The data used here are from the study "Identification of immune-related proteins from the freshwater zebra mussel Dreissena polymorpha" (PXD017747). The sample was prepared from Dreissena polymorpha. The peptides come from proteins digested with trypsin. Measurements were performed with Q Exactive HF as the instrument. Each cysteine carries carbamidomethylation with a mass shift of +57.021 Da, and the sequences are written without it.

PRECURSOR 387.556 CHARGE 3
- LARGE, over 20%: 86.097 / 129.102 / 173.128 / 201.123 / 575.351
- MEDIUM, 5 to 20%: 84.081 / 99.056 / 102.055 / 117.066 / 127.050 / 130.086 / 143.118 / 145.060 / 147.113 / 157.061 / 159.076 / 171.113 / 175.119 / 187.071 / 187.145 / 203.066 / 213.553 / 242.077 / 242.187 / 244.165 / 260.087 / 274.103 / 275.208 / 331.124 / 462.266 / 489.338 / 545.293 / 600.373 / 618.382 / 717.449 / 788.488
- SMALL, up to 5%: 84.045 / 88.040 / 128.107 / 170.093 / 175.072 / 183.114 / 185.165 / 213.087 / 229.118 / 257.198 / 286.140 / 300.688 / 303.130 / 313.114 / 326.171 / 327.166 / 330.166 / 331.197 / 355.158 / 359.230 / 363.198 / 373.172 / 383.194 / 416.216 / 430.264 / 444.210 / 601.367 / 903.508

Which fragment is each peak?
147.11: y1, 275.21: y2, 489.34: y4, 618.38: y5, 717.45: y6, 359.23: y6^2, 788.49: y7, 903.51: y8, 171.11: b2, 373.17: b4, 444.21: b5, 129.10: y1-18, 130.09: y1-17, 257.20: y2-18, 600.37: y5-18, 300.69: y5-18^2, 355.16: b4-18, 143.12: a2, 416.22: a5, 242.08: int. GSD-18, 260.09: int. GSD, 274.10: int. SDA, 286.14: int. DAV, 330.17: int. VET, 331.12: int. GSDA, 84.05: immonium E-18, 84.08: immonium K-17, 86.10: immonium L/I, 88.04: immonium D, 102.06: immonium E

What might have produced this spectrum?
LGSDAVETLKK (99%)